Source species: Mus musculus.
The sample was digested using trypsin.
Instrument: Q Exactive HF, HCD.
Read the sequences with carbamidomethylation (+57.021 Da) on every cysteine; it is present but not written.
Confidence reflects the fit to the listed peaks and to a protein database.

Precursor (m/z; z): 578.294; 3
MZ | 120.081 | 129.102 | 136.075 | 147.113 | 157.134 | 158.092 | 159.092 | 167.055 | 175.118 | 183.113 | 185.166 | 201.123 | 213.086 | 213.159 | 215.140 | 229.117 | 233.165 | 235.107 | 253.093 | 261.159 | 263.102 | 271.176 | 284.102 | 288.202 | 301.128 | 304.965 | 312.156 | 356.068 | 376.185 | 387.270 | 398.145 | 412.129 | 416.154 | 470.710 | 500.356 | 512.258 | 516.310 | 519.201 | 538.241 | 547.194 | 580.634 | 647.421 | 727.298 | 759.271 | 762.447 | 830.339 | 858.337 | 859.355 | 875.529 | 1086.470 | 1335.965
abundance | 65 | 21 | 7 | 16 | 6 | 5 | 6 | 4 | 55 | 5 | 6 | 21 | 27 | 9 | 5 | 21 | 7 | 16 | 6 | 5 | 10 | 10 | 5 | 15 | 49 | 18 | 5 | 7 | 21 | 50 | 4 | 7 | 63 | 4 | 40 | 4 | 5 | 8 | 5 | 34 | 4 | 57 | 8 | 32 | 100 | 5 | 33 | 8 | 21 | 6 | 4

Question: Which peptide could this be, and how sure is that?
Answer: YHDMPDVIDFLVLR
Reliability: 0.99

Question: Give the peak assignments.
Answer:
120.081,imm(F)
136.075,imm(Y)
158.092,y1-NH3
175.118,y1
185.166,int(VI-CO)
201.123,int(ID-CO)
213.086,int(PD)
213.159,int(VI)
229.117,int(ID)
233.165,int(FL-CO)
235.107,int(DF-CO)
253.093,int(HD)
261.159,int(FL)
263.102,int(DF)
271.176,y2-NH3
288.202,y2
301.128,b2
312.156,int(PDV)
376.185,int(IDF)
387.270,y3
398.145,b3-H2O
416.154,b3
500.356,y4
519.201,a4
547.194,b4
647.421,y5
759.271,b6
762.447,y6
858.337,b7
875.529,y7

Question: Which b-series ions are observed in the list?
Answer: b2, b3, b4, b6 and b7.